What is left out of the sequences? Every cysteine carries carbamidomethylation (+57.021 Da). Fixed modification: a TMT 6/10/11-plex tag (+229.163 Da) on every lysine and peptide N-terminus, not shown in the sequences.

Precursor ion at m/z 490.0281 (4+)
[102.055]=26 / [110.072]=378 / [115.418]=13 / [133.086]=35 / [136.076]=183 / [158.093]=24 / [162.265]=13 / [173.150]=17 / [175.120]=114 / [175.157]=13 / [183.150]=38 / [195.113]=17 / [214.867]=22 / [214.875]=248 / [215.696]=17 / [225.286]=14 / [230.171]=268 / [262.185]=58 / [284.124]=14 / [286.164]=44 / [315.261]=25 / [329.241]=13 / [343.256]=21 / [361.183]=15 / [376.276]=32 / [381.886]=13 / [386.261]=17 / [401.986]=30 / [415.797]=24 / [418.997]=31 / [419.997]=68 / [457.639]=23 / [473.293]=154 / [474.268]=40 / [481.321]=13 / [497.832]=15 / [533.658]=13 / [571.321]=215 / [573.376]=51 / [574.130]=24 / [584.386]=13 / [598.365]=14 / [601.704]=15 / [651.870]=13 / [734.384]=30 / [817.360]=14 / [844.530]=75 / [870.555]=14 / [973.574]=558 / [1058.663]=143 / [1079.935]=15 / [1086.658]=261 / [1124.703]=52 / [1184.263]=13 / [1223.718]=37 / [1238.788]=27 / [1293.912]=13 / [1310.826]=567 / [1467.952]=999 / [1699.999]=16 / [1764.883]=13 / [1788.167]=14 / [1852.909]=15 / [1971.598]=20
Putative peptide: GKAEELHYPLGER, secure
Mods: only the fixed ones
Formula: C82[13C]8H143N21[15N]2O25
Theoretical neutral mass: 1956.0835 Da
Error: -0.1 ppm
Intensity explained: 45%
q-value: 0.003
Source protein: Reticulocalbin-2 (RCN2, Q14257)
Protein positions: 23-35
Termini: one end was not made by the enzyme
Residues whose order the peaks leave open: G1-E4, G11-E12
Ions assigned: y1 175.120, y3 361.183, y4 474.268, y5 571.321, y5++ 286.164, y6 734.384, b4 844.530, b5 973.574, b6 1086.658, b7 1223.718, y1-NH3 158.093, a6 1058.663, imm(E) 102.055, imm(H) 110.072, imm(Y) 136.076, whole tag 230.171

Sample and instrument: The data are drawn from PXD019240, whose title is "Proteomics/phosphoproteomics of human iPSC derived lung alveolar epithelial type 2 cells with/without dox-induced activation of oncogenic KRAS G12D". The sample was taken from Homo sapiens. Recorded for this sample: strain: iPSC line with NKX2-1 GFP and SFTPC tdTomato reporters; material: iPSC-derived alveolar epithelial type 2 cells; genotype: doxycycline-inducible KRAS G12D in AAVS1; extract: whole proteome; tmt mix: doxycycline vs vehicle. Proteolytic enzyme: trypsin. The measurements were made on Q Exactive HF-X. Multiply charged fragments may be listed at their singly charged m/z, since the data were charge-deconvoluted.